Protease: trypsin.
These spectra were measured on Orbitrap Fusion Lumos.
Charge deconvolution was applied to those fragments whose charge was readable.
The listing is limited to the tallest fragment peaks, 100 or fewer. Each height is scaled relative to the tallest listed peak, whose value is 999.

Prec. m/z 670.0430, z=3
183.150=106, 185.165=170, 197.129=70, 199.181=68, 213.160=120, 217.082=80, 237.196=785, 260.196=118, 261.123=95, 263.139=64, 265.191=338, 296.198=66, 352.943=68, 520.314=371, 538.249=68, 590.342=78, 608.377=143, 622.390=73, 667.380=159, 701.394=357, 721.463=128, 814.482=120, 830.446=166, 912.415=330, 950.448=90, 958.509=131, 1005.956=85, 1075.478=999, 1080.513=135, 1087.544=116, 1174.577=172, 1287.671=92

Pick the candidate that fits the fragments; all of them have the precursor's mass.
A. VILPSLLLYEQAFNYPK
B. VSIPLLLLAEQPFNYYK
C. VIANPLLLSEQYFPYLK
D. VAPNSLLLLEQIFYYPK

C fits best. Tally of matched b and y ions: 1 for A, 0 for B, 11 for C and 3 for D.

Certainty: 99%
Explained peaks: 520.314 (y4), 1174.577 (y9), 185.165 (a2), 830.446 (y6), 667.380 (y5), 608.377 (b6), 958.509 (y7), 721.463 (b7), 213.160 (b2), 260.196 (y2), 1087.544 (y8), 1287.671 (y10)